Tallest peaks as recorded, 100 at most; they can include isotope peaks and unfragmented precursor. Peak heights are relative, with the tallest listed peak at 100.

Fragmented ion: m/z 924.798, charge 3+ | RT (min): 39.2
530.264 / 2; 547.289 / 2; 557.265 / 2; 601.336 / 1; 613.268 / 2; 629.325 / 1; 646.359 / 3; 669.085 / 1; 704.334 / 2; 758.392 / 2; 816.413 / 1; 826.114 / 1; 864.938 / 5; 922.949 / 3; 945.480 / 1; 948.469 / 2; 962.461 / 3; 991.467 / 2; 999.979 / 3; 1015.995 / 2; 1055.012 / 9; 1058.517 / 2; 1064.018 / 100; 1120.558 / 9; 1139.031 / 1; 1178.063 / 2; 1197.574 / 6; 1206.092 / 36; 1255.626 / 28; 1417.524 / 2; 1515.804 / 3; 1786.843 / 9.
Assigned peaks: 557.27 y(5); 629.33 b(6)-NH3; 646.36 b(6); 704.33 y(6); 864.94 y(15)++; 945.48 y(8); 1055.01 y(18)-H2O++; 1064.02 y(18)++; 1120.56 y(19)++; 1197.57 y(21)-NH3++; 1206.09 y(21)++; 1255.63 y(22)++
Potential peptides:
1. VYVGNLPWDVDNGRLEQLFSEHGK (confidence 90%)
PTMs: none; Explained intensity: 82%; Bond coverage: 8 of 23; Order not fixed by the main ion series: V1-Y2, G4-N5, P7-D9, V10-E16, Q17-L18, S20-K24

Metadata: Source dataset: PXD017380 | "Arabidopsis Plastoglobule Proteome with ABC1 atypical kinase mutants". Source species: Arabidopsis thaliana. Sample conditions: strain: Col-0; time: 2.5 weeks growth; medium: soil, 16 hour photoperiod. Proteins were digested with trypsin. Recorded on Q Exactive.